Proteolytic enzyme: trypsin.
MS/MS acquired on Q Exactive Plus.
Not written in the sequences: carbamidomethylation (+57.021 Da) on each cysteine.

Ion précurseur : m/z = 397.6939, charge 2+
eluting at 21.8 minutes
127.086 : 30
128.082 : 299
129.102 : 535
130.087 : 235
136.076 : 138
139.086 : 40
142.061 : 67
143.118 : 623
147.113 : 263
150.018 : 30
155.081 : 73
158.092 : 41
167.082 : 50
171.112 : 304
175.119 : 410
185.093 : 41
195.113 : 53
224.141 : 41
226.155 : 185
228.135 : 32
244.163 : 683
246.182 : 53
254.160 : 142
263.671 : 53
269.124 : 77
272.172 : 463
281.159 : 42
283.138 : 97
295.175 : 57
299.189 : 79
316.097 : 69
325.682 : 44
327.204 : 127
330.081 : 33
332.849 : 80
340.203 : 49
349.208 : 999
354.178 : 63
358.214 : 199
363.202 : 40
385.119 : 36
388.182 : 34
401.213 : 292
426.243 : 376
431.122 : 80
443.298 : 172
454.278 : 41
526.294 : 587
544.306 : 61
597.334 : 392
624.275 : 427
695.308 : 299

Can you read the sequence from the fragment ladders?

Precursor: m/z 397.6939; charge: 2+; neutral mass: 793.373 Da.

y series | from C-terminus | start H2O + H+ (19.018):
y1 147.113: +128.095 = K
y2 244.163: +97.050 = P
y 624.275: +380.112 = an unread stretch
y 695.308: +71.033 = A
From: last y ion; to: whole peptide (MH+); difference: 99.07 = V

The b ladder begins at 1.007 (a proton) and is read from the N-terminus:
b2 171.112: +170.105 = a gap, perhaps A + V, or G + L/I
b3 228.135: +57.023 = G

b 228.135 plus y 244.163 differs from the neutral mass plus two protons by 323.09 = a gap, perhaps C(+57.02) + Y

Sequence with mass gaps: VAG[gap 323.09]PK.

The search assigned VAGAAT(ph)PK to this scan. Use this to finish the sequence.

Gap 323.09 -> AAT(ph) (323.088)
The whole peptide comes to 793.374 Da, against 793.373 measured.

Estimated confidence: 99%
Matched peaks: 129.102 -> y1-H2O, 130.087 -> y1-NH3, 143.118 -> a2, 147.113 -> y1, 171.112 -> b2, 226.155 -> y2-H2O, 228.135 -> b3, 244.163 -> y2, 281.159 -> b4-H2O, 327.204 -> y3-H3PO4, 526.294 -> y6-H3PO4, 597.334 -> y7-H3PO4, 624.275 -> y6, 695.308 -> y7